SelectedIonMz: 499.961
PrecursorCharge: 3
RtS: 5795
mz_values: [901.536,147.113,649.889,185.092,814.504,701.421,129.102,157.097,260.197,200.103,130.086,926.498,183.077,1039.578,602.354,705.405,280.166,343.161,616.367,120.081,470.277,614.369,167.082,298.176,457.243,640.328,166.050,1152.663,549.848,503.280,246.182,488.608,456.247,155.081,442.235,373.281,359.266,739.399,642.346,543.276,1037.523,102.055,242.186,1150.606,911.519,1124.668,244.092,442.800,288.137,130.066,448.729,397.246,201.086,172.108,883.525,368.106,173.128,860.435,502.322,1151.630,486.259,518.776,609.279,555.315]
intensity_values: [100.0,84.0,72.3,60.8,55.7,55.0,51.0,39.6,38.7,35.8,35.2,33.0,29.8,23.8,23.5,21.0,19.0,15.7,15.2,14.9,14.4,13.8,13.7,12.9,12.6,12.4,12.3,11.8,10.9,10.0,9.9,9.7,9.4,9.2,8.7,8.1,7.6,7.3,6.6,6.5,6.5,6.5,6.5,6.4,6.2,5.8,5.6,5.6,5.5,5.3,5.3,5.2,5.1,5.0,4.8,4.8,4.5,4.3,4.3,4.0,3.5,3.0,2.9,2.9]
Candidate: AQAEVDRLLEILK
Confidence: confident
PTMs: none | Molecular formula: C66H116N18O21 | Calculated monoisotopic mass: 1496.8562 Da | Cleavages seen: 9 of 12 | Residues whose order the peaks leave open: A1-Q2, V5-D6, R7-L8
Labelled peaks:
147.113  y1
260.197  y2
373.281  y3
502.322  y4
442.800  y7^2
549.848  y9^2
614.369  y10^2
649.889  y11^2
200.103  b2
442.235  b8^2
129.102  y1-H2O
130.086  y1-NH3
242.186  y2-H2O
705.405  y12-NH3^2
183.077  b2-NH3
172.108  a2
102.055  immonium E

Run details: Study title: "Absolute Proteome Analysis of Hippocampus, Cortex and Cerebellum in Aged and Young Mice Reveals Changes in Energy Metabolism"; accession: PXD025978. The sample is from Mus musculus. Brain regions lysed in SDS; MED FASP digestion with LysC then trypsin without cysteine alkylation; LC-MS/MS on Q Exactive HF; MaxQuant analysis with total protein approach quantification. Conditions of this sample: strain: C57BL/10J; extract: SDS lysate, MED FASP LysC and trypsin digest. Digestion was done with trypsin. Acquisition: HCD on Q Exactive HF.